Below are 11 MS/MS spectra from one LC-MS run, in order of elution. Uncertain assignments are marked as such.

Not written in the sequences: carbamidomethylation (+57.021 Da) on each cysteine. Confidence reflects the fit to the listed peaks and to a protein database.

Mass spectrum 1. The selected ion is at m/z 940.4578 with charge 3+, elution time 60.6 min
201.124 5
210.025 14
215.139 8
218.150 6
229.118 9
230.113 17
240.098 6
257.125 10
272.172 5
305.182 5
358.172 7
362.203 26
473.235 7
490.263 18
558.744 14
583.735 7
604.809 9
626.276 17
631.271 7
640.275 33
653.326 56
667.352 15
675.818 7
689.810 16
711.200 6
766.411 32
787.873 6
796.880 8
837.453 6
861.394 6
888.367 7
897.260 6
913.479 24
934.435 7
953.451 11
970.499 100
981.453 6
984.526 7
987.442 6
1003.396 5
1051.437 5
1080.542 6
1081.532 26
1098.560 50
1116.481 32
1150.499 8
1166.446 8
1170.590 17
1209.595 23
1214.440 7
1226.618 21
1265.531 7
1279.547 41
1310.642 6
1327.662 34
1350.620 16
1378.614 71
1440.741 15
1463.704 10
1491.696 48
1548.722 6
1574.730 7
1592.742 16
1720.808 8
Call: LDSEEERQEYVLTQQGFIYQGSAK as its M+1 isotope - 90%
Backbone bonds with an ion: 16 of 23
Source protein: Protein-glutamine gamma-glutamyltransferase 2 (TGM2, P21980)
Neutral mass: 2818.352 Da (M+1 peak)
Marked peaks:
218.150: y2
305.182: y3
362.203: y4
490.263: y5
653.326: y6
766.411: y7
913.479: y8
970.499: y9
1098.560: y10
1226.618: y11
1327.662: y12
1440.741: y13
229.118: b2
987.442: b8
1116.481: b9
558.744: b9++
1279.547: b10
640.275: b10++
1378.614: b11
689.810: b11++
1491.696: b12
1592.742: b13
796.880: b13++
1720.808: b14
953.451: b16++
473.235: y5-NH3
1080.542: y10-H2O
1081.532: y10-NH3
1209.595: y11-NH3
604.809: y11-H2O++
1310.642: y12-NH3
631.271: b10-H2O++
1574.730: b13-H2O
787.873: b13-H2O++
201.124: a2
1350.620: a11
1463.704: a12
215.139: internal LT
230.113: internal TQ
257.125: internal QQ
358.172: internal TQQ

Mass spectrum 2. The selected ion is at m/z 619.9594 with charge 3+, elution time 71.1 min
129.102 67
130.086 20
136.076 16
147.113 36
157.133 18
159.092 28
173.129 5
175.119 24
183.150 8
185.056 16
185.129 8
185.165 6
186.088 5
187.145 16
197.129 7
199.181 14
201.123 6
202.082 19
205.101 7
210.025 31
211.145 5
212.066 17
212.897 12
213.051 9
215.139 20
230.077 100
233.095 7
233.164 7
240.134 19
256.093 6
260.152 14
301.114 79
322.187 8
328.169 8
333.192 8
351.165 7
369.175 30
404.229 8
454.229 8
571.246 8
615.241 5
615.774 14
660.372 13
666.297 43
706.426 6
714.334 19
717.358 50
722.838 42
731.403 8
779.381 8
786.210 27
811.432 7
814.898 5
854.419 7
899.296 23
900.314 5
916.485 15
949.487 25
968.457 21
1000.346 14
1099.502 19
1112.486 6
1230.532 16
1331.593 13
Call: DNAIITMMNHPTDAWK - 99%
Backbone bonds with an ion: 12 of 15
Source protein: Clathrin heavy chain 1 (CLTC, Q00610)
Neutral mass: 1856.856 Da
Marked peaks:
147.113: y1
333.192: y2
404.229: y3
717.358: y6
854.419: y7
968.457: y8
1099.502: y9
1230.532: y10
615.774: y10++
1331.593: y11
666.297: y11++
722.838: y12++
779.381: y13++
814.898: y14++
230.077: b2
301.114: b3
129.102: y1-H2O
130.086: y1-NH3
212.066: b2-H2O
213.051: b2-NH3
202.082: a2
157.133: internal AI-CO
185.129: internal AI
186.088: internal NA
187.145: internal IT-CO
197.129: internal IT-H2O
205.101: internal TM-CO
215.139: internal IT
233.095: internal TM
159.092: imm. W

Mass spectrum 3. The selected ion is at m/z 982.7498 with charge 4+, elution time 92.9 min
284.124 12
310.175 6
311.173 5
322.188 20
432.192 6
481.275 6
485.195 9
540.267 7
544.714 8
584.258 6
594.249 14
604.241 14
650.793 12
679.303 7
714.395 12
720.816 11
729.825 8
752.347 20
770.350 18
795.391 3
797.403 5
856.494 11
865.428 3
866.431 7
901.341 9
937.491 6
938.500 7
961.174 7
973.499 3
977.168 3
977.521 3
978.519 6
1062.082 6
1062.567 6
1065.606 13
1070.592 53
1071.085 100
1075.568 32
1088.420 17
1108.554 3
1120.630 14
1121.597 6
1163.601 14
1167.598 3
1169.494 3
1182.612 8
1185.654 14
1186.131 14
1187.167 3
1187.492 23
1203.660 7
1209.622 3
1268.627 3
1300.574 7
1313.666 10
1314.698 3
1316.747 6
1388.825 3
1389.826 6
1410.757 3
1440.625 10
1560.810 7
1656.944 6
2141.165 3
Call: MTAQGDPEEEVIGTVMVPGSQN[+0.9840]NLLLKPLLPDTEYK - 45%; or MTAQGDPEEEVIGTVMVPGSQ[+0.9840]NNLLLKPLLPDTEYK - 25%; or MTAQGDPEEEVIGTVMVPGSQNN[+0.9840]LLLKPLLPDTEYK - 20%
The doubt is over which residue is modified.
Source protein: Collagen alpha-1(XIV) chain (COL14A1, Q05707)
Neutral mass: 3926.970 Da
Marked peaks (first sequence):
310.175: y2
540.267: y4
752.347: y6
865.428: y7
978.519: y8
1075.568: y9
1203.660: y10
1316.747: y11
1656.944: y14
2141.165: y19
1071.085: y19++
714.395: y19+++
1120.630: y20++
1186.131: y21++
1314.698: y24++
432.192: b4
604.241: b6
1088.420: b10
1187.492: b11
1300.574: b12
1185.654: y10-H2O
1062.082: y19-H2O++
1062.567: y19-NH3++
1169.494: b11-H2O
1440.625: b14-H2O
584.258: internal PEEEV

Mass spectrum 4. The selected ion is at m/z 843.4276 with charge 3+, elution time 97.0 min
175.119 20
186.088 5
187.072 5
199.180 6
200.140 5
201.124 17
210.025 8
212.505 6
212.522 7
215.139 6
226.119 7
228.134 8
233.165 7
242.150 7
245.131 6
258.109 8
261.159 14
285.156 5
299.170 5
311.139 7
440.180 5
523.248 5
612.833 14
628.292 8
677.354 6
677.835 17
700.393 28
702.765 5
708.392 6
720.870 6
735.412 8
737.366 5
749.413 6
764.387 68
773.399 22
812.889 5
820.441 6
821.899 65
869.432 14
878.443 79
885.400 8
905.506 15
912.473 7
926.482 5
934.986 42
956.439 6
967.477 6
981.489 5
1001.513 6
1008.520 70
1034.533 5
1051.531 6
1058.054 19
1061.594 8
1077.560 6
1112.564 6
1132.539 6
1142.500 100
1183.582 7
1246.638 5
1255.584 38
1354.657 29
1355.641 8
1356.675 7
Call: [+43.0058]-AADIVFLIDSSEGVRPDGFAHIR - 90%
Backbone bonds with an ion: 13 of 22
Source protein: Collagen alpha-3(VI) chain (COL6A3, P12111)
Neutral mass: 2527.261 Da
Marked peaks:
175.119: y1
700.393: y6
912.473: y8
612.833: y11++
677.354: y12++
720.870: y13++
764.387: y14++
821.899: y15++
878.443: y16++
934.986: y17++
1008.520: y18++
1058.054: y19++
186.088: b2
812.889: y15-H2O++
869.432: y16-H2O++
187.072: internal AD
233.165: internal FL-CO
261.159: internal FL

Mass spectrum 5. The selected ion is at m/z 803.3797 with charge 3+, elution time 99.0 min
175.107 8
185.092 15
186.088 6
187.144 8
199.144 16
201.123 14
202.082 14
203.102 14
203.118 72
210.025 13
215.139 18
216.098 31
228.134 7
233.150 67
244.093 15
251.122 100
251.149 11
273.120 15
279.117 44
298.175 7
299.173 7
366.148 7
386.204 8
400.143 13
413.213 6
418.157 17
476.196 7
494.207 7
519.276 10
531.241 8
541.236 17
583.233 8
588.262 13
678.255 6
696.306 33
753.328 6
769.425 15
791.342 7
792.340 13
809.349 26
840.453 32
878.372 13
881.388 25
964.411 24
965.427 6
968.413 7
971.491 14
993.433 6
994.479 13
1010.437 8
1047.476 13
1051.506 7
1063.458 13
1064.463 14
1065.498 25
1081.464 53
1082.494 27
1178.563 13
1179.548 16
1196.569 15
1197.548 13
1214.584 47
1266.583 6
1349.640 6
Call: FMSQSDISNAIDQMAHIGQTTL - 99%
Backbone bonds with an ion: 12 of 21
Source protein: Collagen alpha-6(VI) chain (COL6A6, A6NMZ7)
Neutral mass: 2407.117 Da
Marked peaks:
233.150: y2
519.276: y5
769.425: y7
840.453: y8
971.491: y9
1214.584: y11
1065.498: y20++
279.117: b2
366.148: b3
494.207: b4
809.349: b7
1010.437: b9
1081.464: b10
215.139: y2-H2O
1196.569: y11-H2O
1197.548: y11-NH3
476.196: b4-H2O
678.255: b6-H2O
791.342: b7-H2O
878.372: b8-H2O
1063.458: b10-H2O
965.427: b18-NH3++
251.122: a2
175.107: internal TT-CO
185.092: internal TT-H2O
186.088: internal NA
201.123: internal IS
202.082: internal SN
203.102: internal TT
216.098: internal SQ
244.093: internal DQ
251.149: internal HI
273.120: internal SNA
299.173: internal NAI
386.204: internal ISNA
418.157: internal SQSD
1064.463: b10-H2O isotope

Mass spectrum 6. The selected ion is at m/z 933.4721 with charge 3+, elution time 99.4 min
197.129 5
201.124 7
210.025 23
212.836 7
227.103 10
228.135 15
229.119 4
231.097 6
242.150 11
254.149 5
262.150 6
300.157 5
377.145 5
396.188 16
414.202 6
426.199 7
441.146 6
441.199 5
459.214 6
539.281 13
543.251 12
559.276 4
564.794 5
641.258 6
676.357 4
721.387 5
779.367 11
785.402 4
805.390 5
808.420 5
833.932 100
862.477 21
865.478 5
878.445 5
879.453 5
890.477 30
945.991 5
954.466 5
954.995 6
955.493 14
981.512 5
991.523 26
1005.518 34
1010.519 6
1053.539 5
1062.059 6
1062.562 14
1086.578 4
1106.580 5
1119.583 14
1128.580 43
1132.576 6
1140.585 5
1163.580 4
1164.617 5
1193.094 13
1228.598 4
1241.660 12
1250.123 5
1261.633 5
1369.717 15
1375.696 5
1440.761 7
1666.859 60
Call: EGLNFN[+0.9840]LTEIPEAQIHEGFQELLR - 99%
Backbone bonds with an ion: 15 of 23
Source protein: Alpha-1-antitrypsin (SERPINA1, P01009)
Neutral mass: 2797.394 Da
Marked peaks:
862.477: y7
991.523: y8
1128.580: y9
564.794: y9++
1241.660: y10
1369.717: y11
1440.761: y12
785.402: y13++
1666.859: y14
833.932: y14++
890.477: y15++
954.995: y16++
1005.518: y17++
1062.059: y18++
1119.583: y19++
1193.094: y20++
1250.123: y21++
300.157: b3
414.202: b4
676.357: y11-H2O++
945.991: y16-H2O++
1053.539: y18-NH3++
396.188: b4-H2O
543.251: b5-H2O
201.124: internal N[+0.9840]L-CO
227.103: internal PE
228.135: internal LN
229.119: internal N[+0.9840]L
231.097: internal TE
242.150: internal QI
377.145: internal NFN[+0.9840]
426.199: internal PEAQ
539.281: internal PEAQI
1062.562: y18++ isotope

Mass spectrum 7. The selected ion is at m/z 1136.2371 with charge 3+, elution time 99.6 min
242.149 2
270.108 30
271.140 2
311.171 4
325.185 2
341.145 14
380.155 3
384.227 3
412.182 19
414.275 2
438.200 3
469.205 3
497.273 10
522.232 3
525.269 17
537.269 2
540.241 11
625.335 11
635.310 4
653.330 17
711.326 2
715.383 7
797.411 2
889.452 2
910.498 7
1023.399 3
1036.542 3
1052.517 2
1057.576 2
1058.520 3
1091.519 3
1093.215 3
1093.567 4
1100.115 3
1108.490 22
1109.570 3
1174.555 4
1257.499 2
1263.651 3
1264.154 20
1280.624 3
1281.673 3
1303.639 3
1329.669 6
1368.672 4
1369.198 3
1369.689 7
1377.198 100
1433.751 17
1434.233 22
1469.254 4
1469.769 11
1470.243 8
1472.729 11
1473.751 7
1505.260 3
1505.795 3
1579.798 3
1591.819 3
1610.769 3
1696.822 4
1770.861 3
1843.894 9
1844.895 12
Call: GAPGDAALPEPNVFLIFSHGLQGCLEAQGGQVR as its M+1 isotope - 90%
Backbone bonds with an ion: 10 of 32
Source protein: C-type mannose receptor 2 (MRC2, Q9UBG0)
Neutral mass: 3405.689 Da (M+1 peak)
Marked peaks:
715.383: y7
1174.555: y11
1472.729: y14
1696.822: y16
1843.894: y17
1264.154: y23++
1377.198: y25++
1433.751: y26++
1469.254: y27++
1093.215: y31+++
469.205: b6
540.241: b7
653.330: b8
1368.672: y25-NH3++
380.155: b5-H2O
522.232: b7-H2O
635.310: b8-H2O
625.335: a8
242.149: internal LQ
270.108: internal PGD
311.171: internal PNV
341.145: internal EPN
412.182: internal PGDAA
438.200: internal PEPN
525.269: internal PGDAAL
537.269: internal PEPNV
1469.769: y27++ isotope
1844.895: y17 isotope

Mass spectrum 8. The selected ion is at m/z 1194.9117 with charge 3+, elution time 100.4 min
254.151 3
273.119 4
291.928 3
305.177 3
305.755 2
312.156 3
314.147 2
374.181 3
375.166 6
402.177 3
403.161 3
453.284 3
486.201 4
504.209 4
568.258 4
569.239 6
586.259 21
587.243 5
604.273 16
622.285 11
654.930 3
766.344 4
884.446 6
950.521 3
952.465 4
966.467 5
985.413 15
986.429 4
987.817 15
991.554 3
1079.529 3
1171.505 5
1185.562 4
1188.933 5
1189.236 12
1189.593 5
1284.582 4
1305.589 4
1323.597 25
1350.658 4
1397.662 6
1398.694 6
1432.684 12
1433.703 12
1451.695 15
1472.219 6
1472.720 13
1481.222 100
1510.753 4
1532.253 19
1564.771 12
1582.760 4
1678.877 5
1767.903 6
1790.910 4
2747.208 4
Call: QGSFTTPPCEECIVWLLLKEPMTVSSDQMAK - 90%
Backbone bonds with an ion: 8 of 30
Source protein: Carbonic anhydrase 3 (CA3, P07451)
Neutral mass: 3581.713 Da
Marked peaks:
766.344: y7
966.467: y9
1323.597: y12
1451.695: y13
1564.771: y14
1432.684: y24++
1481.222: y25++
273.119: b3
622.285: b6
375.166: y7-NH3++
1305.589: y12-H2O
1433.703: y13-H2O
1472.219: y25-H2O++
1472.720: y25-NH3++
402.177: b4-H2O
403.161: b4-NH3
504.209: b5-NH3
604.273: b6-H2O
1350.658: b23-H2O++
1189.236: prec-NH3+++

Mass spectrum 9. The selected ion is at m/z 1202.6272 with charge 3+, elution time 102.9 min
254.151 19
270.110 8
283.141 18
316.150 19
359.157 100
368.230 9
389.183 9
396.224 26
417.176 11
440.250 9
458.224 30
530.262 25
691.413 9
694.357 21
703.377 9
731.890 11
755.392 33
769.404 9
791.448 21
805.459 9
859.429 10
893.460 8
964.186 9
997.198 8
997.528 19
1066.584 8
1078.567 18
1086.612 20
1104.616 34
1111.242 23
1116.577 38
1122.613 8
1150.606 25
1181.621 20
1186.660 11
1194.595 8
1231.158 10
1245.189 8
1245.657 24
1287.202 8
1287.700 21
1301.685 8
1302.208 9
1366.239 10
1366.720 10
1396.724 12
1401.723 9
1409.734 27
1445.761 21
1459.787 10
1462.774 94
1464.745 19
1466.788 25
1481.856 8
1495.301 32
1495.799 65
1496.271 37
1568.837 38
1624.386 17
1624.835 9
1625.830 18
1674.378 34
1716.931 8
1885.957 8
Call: ASVPDGFLSELTQQLAQATGKPPQYIAVHVVPDQ as its M+1 isotope - 75%; or ASVPDGFLSELTQQ[+0.9840]LAQATGKPPQYIAVHVVPDQ - 5%; or ASVPDGFLSELTQ[+0.9840]QLAQATGKPPQYIAVHVVPDQ - 5%
Source protein: Macrophage migration inhibitory factor (MIF, P14174)
Neutral mass: 3604.860 Da (M+1 peak)
Marked peaks (first sequence):
359.157: y3
458.224: y4
694.357: y6
1462.774: y13
731.890: y13++
1066.584: y20++
1301.685: y24++
1366.239: y25++
1409.734: y26++
1625.830: y30++
1674.378: y31++
1116.577: b11
1122.613: y10-H2O
1445.761: y13-NH3
270.110: internal PDG
389.183: internal PQY
417.176: internal PDGF
530.262: internal PDGFL

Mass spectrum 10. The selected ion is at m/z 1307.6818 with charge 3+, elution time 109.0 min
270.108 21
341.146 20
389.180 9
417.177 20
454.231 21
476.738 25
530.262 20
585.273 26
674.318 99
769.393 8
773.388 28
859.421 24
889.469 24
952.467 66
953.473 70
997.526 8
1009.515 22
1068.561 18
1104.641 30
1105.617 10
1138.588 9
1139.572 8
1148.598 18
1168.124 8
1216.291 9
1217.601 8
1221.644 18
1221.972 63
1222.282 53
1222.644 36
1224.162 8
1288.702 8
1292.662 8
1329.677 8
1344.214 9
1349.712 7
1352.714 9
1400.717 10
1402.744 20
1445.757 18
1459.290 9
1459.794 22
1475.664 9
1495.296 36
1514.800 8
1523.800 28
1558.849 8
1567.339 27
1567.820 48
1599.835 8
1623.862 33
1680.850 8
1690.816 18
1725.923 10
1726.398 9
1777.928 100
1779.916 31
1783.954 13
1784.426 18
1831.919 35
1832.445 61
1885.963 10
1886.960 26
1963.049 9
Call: ASVPDGFLSELTQQLAQATGKPPQYIAVHVVPDQLMA as its M+1 isotope - 90%
Backbone bonds with an ion: 15 of 36
Source protein: Macrophage migration inhibitory factor (MIF, P14174)
Neutral mass: 3920.024 Da (M+1 peak)
Marked peaks:
773.388: y7
1009.515: y9
1680.850: y15
1777.928: y16
889.469: y16++
1963.049: y18
1224.162: y23++
1402.744: y26++
1459.290: y27++
1523.800: y28++
1567.339: y29++
1725.923: y32++
1831.919: y34++
674.318: b7
1217.601: b12
1623.862: b31++
1514.800: y28-H2O++
769.393: b8-H2O
270.108: internal PDG
341.146: internal PDQ
389.180: internal PQY
417.177: internal PDGF
454.231: internal PDQL
530.262: internal PDGFL
585.273: internal PDQLM
1459.794: y27++ isotope

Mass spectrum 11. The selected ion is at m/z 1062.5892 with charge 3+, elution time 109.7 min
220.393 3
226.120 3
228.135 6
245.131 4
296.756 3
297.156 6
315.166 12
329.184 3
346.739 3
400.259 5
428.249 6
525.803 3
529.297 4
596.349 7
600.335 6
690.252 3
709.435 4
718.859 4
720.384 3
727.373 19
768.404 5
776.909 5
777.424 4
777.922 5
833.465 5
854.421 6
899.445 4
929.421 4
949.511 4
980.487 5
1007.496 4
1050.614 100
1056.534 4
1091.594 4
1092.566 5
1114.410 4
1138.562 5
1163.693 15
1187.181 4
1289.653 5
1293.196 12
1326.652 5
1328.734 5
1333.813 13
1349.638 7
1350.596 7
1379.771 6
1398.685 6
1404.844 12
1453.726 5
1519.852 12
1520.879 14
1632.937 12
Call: LSNITAGNQQQVQAVIDAGLIPMIIHQLAK as its M+1 isotope - 90%
Backbone bonds with an ion: 14 of 29
Source protein: Importin subunit alpha-4 (KPNA3, O00505)
Neutral mass: 3184.746 Da (M+1 peak)
Marked peaks:
596.349: y5
709.435: y6
1050.614: y9
525.803: y9++
1163.693: y10
1333.813: y12
1404.844: y13
1519.852: y14
1632.937: y15
1293.196: y24++
1328.734: y25++
315.166: b3
428.249: b4
529.297: b5
600.335: b6
899.445: b9
1453.726: b14
297.156: b3-H2O
1138.562: b11-NH3
228.135: internal NI
245.131: internal MI
720.384: internal PMIIHQ

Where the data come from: Sample: Homo sapiens. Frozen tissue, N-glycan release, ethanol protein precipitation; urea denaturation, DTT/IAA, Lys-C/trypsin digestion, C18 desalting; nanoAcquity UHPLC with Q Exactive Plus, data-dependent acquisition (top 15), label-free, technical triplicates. Recorded for this sample: material: lung tissue; clinical group: lung adenocarcinoma tumor; method: nanoLC-MS/MS, Q Exactive Plus, data-dependent, label-free. Fragmentation type: HCD.